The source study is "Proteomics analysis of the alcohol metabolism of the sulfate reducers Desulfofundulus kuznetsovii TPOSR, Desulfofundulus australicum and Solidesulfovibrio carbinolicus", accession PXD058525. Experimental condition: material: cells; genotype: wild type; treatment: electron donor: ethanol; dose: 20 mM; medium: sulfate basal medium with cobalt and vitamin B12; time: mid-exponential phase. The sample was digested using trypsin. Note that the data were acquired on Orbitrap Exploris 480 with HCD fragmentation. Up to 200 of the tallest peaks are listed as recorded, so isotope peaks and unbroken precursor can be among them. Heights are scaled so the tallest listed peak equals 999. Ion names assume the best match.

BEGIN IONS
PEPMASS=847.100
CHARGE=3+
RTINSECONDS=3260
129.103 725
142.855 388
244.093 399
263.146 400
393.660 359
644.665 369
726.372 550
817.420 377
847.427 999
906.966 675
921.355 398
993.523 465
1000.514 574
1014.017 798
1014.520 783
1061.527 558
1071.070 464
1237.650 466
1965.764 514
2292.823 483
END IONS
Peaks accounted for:
- y18^2+, 1014.017
- y18^2+ M+1, 1014.520
- a2, 129.103
- y16^2+, 906.966
- y19-18^2+, 1061.527
- y13^2+, 726.372
- internal-DQ, 244.093
- b15^2+, 817.420
ID: VGDQIDVYVVSKNESEGTIIMSR
Reliability: 60%
Not ruled out: something else (40%)